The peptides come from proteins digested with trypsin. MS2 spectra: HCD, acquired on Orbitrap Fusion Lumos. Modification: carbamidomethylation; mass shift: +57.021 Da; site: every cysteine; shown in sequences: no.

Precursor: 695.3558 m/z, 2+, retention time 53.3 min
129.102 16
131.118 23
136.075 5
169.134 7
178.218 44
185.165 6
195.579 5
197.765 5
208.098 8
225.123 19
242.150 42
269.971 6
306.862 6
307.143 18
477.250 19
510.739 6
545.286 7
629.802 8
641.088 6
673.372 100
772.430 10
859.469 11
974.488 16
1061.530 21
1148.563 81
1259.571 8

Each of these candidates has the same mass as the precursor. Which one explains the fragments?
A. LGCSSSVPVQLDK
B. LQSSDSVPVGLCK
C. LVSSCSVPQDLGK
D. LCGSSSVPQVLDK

B, which is LQSSDSVPVGLCK. Matched b and y ion counts: 0 for A, 9 for B, 0 for C and 0 for D.

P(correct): 0.99
Peak assignments: y1-H2O+ 129.102, b2-NH3+ 225.123, b2+ 242.150, y2+ 307.143, y4+ 477.250, y12-H2O++ 629.802, y6+ 673.372, y7+ 772.430, y8+ 859.469, y9+ 974.488, y10+ 1061.530, y11+ 1148.563